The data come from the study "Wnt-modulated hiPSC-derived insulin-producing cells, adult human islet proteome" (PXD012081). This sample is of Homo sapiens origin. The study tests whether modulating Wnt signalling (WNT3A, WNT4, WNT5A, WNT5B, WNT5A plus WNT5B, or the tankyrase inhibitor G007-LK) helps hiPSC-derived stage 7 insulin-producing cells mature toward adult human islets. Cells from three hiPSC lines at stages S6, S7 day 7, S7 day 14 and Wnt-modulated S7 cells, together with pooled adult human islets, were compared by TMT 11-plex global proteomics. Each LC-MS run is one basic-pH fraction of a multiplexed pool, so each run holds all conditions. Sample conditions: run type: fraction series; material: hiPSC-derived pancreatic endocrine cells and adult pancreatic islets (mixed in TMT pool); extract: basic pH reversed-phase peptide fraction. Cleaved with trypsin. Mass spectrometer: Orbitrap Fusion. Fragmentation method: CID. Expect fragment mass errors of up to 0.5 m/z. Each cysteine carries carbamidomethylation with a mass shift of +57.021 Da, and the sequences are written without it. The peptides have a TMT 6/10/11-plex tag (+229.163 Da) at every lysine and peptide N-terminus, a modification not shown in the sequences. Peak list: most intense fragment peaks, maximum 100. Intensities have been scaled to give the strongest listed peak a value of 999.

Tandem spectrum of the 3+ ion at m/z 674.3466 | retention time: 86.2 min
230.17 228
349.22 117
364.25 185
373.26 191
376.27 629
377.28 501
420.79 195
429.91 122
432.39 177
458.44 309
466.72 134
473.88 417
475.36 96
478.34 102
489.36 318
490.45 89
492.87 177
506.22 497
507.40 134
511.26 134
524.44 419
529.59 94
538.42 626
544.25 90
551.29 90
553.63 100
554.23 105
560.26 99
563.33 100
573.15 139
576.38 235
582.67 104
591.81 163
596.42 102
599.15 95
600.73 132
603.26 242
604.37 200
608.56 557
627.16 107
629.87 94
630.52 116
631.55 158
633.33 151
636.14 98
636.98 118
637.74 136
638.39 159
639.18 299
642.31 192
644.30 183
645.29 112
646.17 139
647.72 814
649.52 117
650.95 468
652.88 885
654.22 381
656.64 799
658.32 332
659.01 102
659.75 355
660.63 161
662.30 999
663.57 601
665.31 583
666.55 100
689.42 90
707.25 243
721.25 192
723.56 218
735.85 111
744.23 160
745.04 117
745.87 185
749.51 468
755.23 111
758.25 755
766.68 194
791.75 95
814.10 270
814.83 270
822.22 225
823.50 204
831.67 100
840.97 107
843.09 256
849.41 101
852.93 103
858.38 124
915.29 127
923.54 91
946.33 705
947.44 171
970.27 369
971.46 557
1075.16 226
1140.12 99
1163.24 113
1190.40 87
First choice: GSHFSLGCPQLGYAAAR, very high
Molecular formula: C86[13C]4H138N25[15N]O25S
Intensity explained: 20%
Backbone bonds with an ion: 11 of 16
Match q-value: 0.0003
Protein's organism: Homo sapiens
Residues whose order the peaks leave open: G1-H3, Y13-A14, A15-R17
Peak assignments: [(373.26, "b5++"), (429.91, "b6++"), (458.44, "b7++"), (473.88, "y9++"), (511.26, "b3"), (538.42, "b8++"), (551.29, "y5"), (608.56, "y6"), (650.95, "b10++"), (658.32, "b4"), (707.25, "b11++"), (721.25, "y7"), (735.85, "b12++"), (849.41, "y8"), (852.93, "b14++"), (858.38, "b6"), (946.33, "y9"), (947.44, "y9 M+1")]